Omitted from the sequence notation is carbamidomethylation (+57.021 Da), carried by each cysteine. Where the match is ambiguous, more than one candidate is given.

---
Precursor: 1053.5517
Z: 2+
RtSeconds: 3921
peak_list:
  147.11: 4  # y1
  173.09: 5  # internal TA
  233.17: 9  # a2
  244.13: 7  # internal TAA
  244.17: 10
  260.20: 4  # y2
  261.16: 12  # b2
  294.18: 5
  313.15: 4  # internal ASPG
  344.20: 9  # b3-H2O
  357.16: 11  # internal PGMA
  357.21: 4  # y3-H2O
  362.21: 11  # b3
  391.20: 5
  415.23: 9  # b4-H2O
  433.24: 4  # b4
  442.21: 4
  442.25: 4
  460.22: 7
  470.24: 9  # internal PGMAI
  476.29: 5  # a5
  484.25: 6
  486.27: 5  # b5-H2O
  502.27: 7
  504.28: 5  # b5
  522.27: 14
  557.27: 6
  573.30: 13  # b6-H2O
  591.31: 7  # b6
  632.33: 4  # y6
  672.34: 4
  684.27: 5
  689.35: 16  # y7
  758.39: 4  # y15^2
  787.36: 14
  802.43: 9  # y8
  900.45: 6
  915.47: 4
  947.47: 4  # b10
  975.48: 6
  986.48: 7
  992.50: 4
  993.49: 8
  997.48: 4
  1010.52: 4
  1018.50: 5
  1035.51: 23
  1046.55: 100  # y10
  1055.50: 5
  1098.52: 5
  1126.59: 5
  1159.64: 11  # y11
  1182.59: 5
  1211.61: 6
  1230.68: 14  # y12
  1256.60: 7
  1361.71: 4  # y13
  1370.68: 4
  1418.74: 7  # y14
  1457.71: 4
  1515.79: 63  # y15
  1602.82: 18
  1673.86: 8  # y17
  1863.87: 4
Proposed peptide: FLTAASPGMAIPFLGGAEDIK [very strong, 99%]
Share of listed intensity explained: 63%; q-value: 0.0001; From protein: Hydroperoxy fatty acid reductase gpx1 (gpx1, P74250); Species: Synechocystis sp.; Measured neutral mass: 2105.089 Da

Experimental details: The analysed material came from Synechocystis sp. PCC 6803 substr. GT-I. The protein sample was treated with trypsin for digestion. Setup: Q Exactive HF, HCD.